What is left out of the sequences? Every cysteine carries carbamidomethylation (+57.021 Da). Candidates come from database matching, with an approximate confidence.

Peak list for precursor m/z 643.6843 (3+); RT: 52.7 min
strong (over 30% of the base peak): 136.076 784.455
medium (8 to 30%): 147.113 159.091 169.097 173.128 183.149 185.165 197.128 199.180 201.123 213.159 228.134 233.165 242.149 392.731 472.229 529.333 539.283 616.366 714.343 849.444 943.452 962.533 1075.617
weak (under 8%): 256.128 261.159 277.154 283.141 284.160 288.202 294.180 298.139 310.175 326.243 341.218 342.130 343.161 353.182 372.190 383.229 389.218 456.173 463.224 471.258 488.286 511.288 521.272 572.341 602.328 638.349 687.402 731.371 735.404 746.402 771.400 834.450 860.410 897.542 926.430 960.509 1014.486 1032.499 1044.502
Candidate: QLFVNEETAIPASPSVVK, secure
Mods: none
Elemental formula: C87H141N21O28
Precursor error: +2.9 ppm
Explained intensity: 52%
Bonds covered: 13 of 17
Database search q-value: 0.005
From protein: Polymeric immunoglobulin receptor (PIGR, P81265)
Protein's organism: Bos taurus
Measured neutral mass: 1928.031 Da
Stretches of unproven order: Q1-L2, T8-A9, P14-S15
Annotation:
mz,ion
784.455,y8
392.731,y8++
147.113,y1
173.128,y3++
616.366,y6
529.333,y5
233.165,int LF-CO
943.452,b8-H2O
169.097,int PA
242.149,b2
714.343,b6-NH3
539.283,int PASPSV
256.128,int PAS
284.160,int PSV
261.159,int LF
383.229,int TAIP
687.402,y7
731.371,b6
1014.486,b9-H2O
353.182,int PASP
389.218,b3
372.190,b3-NH3
343.161,int VNE
860.410,b7
1032.499,b9
488.286,b4
897.542,y9
471.258,b4-NH3
602.328,b5

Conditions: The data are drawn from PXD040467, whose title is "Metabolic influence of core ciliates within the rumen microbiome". In terms of species, the sample is from Bos taurus. Sample details: material: rumen fluid; extract: SDS lysate, in-gel tryptic digest. Proteins were cut into peptides with trypsin. What were the spectra measured on? Q Exactive HF.